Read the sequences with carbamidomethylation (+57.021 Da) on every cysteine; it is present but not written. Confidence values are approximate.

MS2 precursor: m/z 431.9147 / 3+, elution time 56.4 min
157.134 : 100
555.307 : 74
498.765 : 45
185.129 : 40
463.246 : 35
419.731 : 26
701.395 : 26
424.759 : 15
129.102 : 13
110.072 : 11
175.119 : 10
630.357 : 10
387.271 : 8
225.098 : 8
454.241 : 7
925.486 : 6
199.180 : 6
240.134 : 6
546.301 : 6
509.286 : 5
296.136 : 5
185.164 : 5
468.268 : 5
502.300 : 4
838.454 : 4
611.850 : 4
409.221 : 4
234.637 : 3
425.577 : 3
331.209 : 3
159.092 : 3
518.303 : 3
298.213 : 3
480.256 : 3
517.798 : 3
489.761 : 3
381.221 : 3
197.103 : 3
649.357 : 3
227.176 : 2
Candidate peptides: {"ALLASHAQDLVR": "99%"}
Mods: none | Chemical formula: C56H96N18O17 | Precursor mass error: +1.7 ppm | Intensity explained: 84% | Source protein: Cle-1 (WBGene00096046, A0A2A6CIR4) | Location: 701-712 | Protein's organism: Pristionchus pacificus | Measured neutral mass: 1292.722 Da | Residues the ladder does not order: L10-V11
What each peak is:
157.134	a2
555.307	y10++
498.765	y9++
185.129	b2
463.246	y8++
419.731	y7++
701.395	y6
110.072	imm(H)
175.119	y1
630.357	y5
387.271	y3
225.098	internal SH
925.486	y8
199.180	internal LL-CO
546.301	y10-H2O++
296.136	internal ASH
502.300	y4
838.454	y7
611.850	y11++
409.221	internal LASH
298.213	b3
489.761	y9-H2O++
197.103	internal SH-CO
227.176	internal LL

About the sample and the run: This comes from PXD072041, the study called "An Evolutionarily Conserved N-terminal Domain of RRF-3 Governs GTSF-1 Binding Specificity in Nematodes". The study covers Caenorhabditis briggsae and Pristionchus pacificus. Gravid adult lysate immunoprecipitation; short SDS-PAGE run, in-gel trypsin digestion, StageTip desalting; nano-LC C18 94 min gradient on Q Exactive Plus, top 10 data-dependent acquisition, label-free quantification with MaxQuant. Conditions of this sample: material: whole animals (gravid adults); genotype: wild type; treatment: IgG control (rabbit IgG); time: adult; extract: immunoprecipitation. Cleavage enzyme: trypsin. Which instrument and fragmentation? Q Exactive Plus and HCD.